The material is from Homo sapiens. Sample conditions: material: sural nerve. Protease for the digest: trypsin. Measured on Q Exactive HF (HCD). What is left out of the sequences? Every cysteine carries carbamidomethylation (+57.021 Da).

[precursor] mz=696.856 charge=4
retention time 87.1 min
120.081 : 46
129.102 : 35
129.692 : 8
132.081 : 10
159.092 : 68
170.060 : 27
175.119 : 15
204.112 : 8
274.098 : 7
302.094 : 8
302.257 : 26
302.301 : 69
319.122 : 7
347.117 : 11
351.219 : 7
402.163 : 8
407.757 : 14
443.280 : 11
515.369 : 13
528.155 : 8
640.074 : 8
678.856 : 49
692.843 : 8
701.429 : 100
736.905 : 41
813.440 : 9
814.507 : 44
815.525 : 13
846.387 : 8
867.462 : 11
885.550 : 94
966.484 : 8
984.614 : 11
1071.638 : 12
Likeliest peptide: WCTDVFDKFISADQSVALGELVKR
ID confidence: high
Next best: nothing close
Modifications: only the fixed ones
Elemental formula: C125H194N32O38S
Theoretical neutral mass: 2783.3953 Da
Intensity explained: 62%
Bond coverage: 9 of 23
Protein match: Heat shock 70 kDa protein 12A (HSPA12A, O43301)
Residues: 563-586
Precursor neutral mass: 2783.395 Da
Order not fixed by the main ion series: W1-C2, T3-I10, S11-Q14, G19-E20, L21-K23
Fragment annotation: 175.119: y1, 515.369: y4, 701.429: y6, 351.219: y6++, 814.507: y7, 407.757: y7++, 885.550: y8, 443.280: y8++, 984.614: y9, 1071.638: y10, 736.905: y14++, 813.440: y22+++, 347.117: b2, 319.122: a2, 402.163: SADQ internal, 120.081: F immonium, 159.092: W immonium